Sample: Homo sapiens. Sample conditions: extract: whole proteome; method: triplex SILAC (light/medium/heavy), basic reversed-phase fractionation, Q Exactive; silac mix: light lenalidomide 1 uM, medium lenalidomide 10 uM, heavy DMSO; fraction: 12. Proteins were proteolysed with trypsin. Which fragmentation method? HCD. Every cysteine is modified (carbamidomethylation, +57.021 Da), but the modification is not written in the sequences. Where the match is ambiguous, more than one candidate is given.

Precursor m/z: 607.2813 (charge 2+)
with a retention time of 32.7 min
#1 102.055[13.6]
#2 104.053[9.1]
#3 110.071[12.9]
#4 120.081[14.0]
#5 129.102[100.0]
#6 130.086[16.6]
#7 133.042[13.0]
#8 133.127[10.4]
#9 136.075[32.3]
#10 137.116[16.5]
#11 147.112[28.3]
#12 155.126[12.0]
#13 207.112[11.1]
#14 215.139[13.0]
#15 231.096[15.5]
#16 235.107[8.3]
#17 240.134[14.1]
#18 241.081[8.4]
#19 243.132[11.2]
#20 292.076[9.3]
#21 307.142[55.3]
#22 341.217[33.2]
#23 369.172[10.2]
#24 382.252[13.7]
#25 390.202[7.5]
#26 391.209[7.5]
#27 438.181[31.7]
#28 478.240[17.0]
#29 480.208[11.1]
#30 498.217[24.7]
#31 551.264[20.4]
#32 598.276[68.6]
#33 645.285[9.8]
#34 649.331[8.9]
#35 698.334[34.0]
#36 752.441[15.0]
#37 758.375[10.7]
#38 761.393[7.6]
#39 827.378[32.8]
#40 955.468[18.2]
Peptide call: EEKEFLMCK
Probability correct: 99%
Molecular formula: C52H84N12O17S2
Precursor mass error: -3.2 ppm
Explained intensity: 70%
Bonds covered: 7 of 8
Protein match: NF-kappa-B essential modulator (IKBKG, Q9Y6K9)
Organism: Homo sapiens
Fragment matches:
147.112 → y1
307.142 → y2
438.181 → y3
551.264 → y4
698.334 → y5
827.378 → y6
955.468 → y7
478.240 → y7²⁺
129.102 → y1-H2O
130.086 → y1-NH3
241.081 → b2-H2O
369.172 → b3-H2O
498.217 → b4-H2O
645.285 → b5-H2O
758.375 → b6-H2O
102.055 → a1
231.096 → a2
598.276 → precursor-H2O²⁺
292.076 → MC internal
390.202 → EFL internal
104.053 → imm. M
120.081 → imm. F
133.042 → imm. C(cam)